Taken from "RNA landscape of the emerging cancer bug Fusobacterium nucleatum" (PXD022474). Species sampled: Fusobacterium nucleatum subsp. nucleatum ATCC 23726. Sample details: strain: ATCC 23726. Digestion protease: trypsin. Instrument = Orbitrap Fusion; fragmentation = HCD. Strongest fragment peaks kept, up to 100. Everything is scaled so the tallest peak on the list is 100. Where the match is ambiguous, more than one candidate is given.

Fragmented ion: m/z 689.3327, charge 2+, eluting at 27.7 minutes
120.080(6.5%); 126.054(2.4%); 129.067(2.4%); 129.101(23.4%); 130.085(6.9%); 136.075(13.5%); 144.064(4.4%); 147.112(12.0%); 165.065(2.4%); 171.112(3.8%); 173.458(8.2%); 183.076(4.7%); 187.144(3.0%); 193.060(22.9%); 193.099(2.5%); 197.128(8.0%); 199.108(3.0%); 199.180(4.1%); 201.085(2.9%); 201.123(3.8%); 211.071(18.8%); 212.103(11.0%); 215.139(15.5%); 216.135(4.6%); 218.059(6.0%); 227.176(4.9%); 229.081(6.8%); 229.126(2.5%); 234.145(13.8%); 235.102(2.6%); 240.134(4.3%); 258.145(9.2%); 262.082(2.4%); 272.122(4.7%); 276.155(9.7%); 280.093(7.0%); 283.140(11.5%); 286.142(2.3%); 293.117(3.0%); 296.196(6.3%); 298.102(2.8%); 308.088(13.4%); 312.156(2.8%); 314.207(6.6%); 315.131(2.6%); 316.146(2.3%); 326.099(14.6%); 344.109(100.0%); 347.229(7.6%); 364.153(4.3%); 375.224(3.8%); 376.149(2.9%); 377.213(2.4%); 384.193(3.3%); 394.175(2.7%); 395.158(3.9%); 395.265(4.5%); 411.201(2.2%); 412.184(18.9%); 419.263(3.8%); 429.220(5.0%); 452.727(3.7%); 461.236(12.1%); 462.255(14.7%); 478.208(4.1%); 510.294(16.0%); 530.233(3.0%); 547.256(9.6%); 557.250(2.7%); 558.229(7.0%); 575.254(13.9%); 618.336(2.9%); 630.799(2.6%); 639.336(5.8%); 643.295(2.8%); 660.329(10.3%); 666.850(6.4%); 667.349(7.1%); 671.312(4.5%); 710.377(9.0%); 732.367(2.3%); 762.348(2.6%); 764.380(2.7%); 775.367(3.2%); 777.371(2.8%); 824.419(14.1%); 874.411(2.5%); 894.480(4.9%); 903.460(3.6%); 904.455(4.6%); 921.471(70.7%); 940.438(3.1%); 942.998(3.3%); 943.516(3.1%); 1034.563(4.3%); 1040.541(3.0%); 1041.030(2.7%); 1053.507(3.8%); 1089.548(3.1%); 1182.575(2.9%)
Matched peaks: 147.112 = y1, 234.145 = y2, 347.229 = y3, 510.294 = y4, 639.336 = y5, 710.377 = y6, 824.419 = y7, 921.471 = y8, 461.236 = y8²⁺, 1034.563 = y9, 229.081 = b2, 344.109 = b3, 129.101 = y1-H2O, 130.085 = y1-NH3, 216.135 = y2-H2O, 903.460 = y8-H2O, 904.455 = y8-NH3, 452.727 = y8-NH3²⁺, 211.071 = b2-H2O, 326.099 = b3-H2O, 144.064 = a1, 201.085 = a2, 201.123 = internal LS, 212.103 = internal PN, 283.140 = internal PNA, 286.142 = internal GDL, 315.131 = internal NAE, 364.153 = internal AEY, 412.184 = internal PNAE, 136.075 = Imm-Y
Peptide call: [+42.0106]-EGDLPNAEYLSK
Confidence in the match: 80%
Competing matches: none